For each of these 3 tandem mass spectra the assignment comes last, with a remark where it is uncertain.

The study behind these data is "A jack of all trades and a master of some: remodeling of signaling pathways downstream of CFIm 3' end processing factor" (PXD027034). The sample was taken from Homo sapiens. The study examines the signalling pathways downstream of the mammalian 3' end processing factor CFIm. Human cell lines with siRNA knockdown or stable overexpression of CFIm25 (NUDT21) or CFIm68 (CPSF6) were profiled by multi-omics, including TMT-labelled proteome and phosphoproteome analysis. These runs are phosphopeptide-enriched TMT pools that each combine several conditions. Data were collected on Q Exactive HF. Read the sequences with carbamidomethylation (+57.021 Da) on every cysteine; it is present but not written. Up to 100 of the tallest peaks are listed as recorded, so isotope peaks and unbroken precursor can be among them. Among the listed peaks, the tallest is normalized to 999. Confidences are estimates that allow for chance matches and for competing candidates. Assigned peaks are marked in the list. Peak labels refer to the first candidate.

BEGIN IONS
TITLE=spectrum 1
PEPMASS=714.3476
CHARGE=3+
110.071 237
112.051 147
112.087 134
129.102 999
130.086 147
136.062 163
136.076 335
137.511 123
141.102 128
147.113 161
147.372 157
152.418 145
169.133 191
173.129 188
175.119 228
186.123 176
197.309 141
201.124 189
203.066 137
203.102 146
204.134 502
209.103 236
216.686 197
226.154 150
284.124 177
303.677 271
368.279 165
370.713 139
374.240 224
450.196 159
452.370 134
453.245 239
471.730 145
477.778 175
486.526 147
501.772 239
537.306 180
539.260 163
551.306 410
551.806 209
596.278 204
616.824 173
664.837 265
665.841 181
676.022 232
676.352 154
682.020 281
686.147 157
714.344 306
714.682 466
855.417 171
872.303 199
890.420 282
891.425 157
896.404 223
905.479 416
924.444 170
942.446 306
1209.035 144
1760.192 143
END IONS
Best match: not identified

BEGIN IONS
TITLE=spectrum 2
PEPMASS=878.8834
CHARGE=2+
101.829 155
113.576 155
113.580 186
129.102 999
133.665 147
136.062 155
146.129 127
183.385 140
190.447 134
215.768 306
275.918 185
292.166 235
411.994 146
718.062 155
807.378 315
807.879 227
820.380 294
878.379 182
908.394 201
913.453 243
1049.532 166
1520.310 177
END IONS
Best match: not identified

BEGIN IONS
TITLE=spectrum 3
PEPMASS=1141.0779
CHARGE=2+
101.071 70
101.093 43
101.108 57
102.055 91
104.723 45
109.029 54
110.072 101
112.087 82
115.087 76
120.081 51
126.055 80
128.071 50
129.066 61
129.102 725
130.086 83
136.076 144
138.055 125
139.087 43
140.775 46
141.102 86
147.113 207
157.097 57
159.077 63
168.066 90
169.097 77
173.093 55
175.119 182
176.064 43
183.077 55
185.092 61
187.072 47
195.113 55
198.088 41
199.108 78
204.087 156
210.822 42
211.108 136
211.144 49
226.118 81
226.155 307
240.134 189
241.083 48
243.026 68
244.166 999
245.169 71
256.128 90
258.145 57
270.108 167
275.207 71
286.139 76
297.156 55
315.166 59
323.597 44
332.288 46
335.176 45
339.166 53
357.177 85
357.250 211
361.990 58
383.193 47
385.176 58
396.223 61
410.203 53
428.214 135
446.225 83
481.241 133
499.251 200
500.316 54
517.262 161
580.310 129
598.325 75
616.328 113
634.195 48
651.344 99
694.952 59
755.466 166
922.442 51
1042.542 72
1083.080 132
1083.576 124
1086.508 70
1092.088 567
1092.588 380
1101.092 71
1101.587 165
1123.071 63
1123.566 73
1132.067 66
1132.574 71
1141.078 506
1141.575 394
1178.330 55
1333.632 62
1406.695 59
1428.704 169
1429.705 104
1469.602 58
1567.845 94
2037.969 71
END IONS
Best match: unknown